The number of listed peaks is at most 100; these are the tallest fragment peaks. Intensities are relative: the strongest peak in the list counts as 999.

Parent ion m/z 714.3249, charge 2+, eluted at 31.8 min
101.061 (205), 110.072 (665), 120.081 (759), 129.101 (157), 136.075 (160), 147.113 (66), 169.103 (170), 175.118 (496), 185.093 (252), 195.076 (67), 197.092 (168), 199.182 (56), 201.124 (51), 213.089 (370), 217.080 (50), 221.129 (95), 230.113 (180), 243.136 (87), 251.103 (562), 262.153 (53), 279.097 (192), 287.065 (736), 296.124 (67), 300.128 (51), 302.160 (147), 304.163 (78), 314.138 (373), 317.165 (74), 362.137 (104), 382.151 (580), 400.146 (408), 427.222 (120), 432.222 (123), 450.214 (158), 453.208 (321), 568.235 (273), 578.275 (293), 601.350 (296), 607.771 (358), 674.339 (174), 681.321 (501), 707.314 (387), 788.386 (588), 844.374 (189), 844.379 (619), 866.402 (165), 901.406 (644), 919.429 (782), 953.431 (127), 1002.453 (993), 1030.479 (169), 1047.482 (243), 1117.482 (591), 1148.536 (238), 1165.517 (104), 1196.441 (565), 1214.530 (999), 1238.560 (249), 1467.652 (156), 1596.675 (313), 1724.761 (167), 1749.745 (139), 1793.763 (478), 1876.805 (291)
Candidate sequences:
  VNPDTGYIDYDR, very strong, 99%
Modifications: none; Molecular formula: C62H90N16O23; Theoretical neutral mass: 1426.6365 Da; Mass error: -0.9 ppm; Observed mass: 1426.635 Da; Order not fixed by the main ion series: V1-N2, Y10-D11
Assignments:
| m/z | ion |
|---|---|
| 1214.530 | y10 |
| 1002.453 | y8 |
| 901.406 | y7 |
| 844.379 | y6 |
| 1117.482 | y9 |
| 681.321 | y5 |
| 175.118 | y1 |
| 607.771 | y10(2+) |
| 453.208 | y3 |
| 568.235 | y4 |
| 197.092 | b2-NH3 |
| 136.075 | imm(Y) |

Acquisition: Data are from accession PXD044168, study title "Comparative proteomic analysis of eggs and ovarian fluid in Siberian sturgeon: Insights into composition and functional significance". This one is from Acipenser baerii. Digestion of the proteins employed trypsin. Analysis was carried out on Orbitrap Exploris 480.